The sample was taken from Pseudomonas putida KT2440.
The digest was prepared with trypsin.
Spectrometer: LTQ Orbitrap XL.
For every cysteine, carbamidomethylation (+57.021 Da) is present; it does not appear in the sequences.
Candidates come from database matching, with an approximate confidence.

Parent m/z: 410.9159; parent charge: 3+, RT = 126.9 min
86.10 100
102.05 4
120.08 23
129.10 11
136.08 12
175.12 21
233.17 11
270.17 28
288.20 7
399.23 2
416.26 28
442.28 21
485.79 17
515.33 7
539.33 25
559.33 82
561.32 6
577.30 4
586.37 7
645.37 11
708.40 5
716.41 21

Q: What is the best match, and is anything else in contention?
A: LFRVEAVQLR
Confidence in the match: 99%
Alternative assignments: -

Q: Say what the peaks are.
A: Imm-L/I (86.10) | y9++ (559.33) | y3 (416.26) | Imm-F (120.08) | y1 (175.12) | b6 (716.41) | y8++ (485.79) | a2 (233.17) | b5 (645.37) | y4 (515.33) | y5 (586.37) | y2 (288.20) | Imm-E (102.05) | y3-NH3 (399.23)

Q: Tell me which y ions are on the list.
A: y1, y2, y3, y4, y5, y8 and y9.